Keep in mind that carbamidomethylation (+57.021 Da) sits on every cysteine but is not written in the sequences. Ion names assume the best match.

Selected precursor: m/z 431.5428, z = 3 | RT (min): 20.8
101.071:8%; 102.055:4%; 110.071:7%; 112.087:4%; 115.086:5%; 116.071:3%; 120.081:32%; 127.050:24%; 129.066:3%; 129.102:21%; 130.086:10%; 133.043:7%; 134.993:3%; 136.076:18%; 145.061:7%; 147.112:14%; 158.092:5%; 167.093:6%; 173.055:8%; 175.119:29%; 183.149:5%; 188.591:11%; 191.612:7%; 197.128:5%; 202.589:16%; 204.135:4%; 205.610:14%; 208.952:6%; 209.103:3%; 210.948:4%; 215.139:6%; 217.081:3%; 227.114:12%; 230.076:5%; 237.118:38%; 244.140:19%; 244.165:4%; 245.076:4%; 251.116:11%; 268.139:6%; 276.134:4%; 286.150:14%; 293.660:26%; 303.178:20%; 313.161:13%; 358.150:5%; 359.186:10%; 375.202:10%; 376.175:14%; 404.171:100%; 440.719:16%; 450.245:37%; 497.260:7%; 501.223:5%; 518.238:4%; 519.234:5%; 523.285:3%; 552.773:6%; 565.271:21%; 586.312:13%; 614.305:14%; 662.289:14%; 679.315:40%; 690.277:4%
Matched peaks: 175.119: y1, 303.178: y2, 450.245: y3, 565.271: y4, 679.315: y5, 244.140: b2, 404.171: b3, 202.589: b3(2+), 501.223: b4, 251.116: b4(2+), 614.305: b5, 158.092: y1-17, 286.150: y2-17, 662.289: y5-17, 227.114: b2-17, 376.175: a3, 586.312: a5, 230.076: internal ND, 276.134: internal FQ, 101.071: Imm-Q, 112.087: Imm-R-17, 120.081: Imm-F, 133.043: Imm-C(cam)
Match: SRCPLNDFQR
Assignment confidence: 99%
Calculated monoisotopic mass: 1291.6092 Da | Intensity explained: 55% | Bonds covered: 8 of 9 | Protein match: Hepatocyte growth factor-like protein isoform X1 (LOC106566001, A0A1S3LE48) | Residues: 20-29 | Taxon: Salmo salar | Measured neutral mass: 1291.607 Da

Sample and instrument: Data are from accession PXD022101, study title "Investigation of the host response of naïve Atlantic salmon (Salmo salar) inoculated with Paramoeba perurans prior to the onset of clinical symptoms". Species: Salmo salar. Sample conditions: material: blood serum. The digesting enzyme was trypsin. Instrument: Q Exactive, HCD.